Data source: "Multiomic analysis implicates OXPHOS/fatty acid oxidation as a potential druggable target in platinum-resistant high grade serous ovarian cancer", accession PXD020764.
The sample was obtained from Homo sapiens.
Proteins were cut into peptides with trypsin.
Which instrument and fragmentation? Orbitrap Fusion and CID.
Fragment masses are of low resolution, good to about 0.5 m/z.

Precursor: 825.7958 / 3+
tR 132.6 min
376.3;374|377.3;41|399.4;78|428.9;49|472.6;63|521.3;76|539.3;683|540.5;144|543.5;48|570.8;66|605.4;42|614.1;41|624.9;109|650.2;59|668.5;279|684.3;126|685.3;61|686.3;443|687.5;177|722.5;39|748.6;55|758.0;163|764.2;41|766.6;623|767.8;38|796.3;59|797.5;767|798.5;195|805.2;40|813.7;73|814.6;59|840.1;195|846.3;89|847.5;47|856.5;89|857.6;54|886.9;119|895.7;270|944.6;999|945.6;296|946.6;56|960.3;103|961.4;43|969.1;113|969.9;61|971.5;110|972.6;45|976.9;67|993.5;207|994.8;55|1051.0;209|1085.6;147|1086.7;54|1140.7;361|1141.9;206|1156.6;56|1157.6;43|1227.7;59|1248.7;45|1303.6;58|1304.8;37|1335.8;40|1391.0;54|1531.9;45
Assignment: [TMT6plex]-LNQVIFPVSYNDK[Acetyl]FYK[TMT6plex]
How sure: confident, 99%
Modifications: a TMT 6/10/11-plex tag on the N-terminus, acetylation on K13 and a TMT 6/10/11-plex tag on K16; Precursor error: +1.6 ppm; Protein match: N-alpha-acetyltransferase 50 (NAA50, Q9GZZ1)
Assigned peaks: 944.6 b6 | 797.5 b5 | 539.3 y2 | 766.6 y10++ | 686.3 y3 | 376.3 y1 | 1140.7 b8 | 945.6 b6 13C | 668.5 y8++ | 895.7 b13++ | 1051.0 b15++ | 1141.9 b8 13C | 798.5 b5 13C | 840.1 y11++ | 687.5 y3 13C | 1085.6 y6 | 540.5 y2 13C | 684.3 b4 | 886.9 b13-NH3++ or b13-H2O++ | 969.1 b14++ | 971.5 y5 | 624.9 y7++ | 856.5 y4 | 570.8 b8++ | 685.3 b4 13C | 1227.7 b9 | 1086.7 y6 13C | 857.6 y4 13C | 428.9 y4++ | 972.6 y5 13C | 1531.9 y10 | 1248.7 y7 | 605.4 b9-H2O++ | 377.3 y1 13C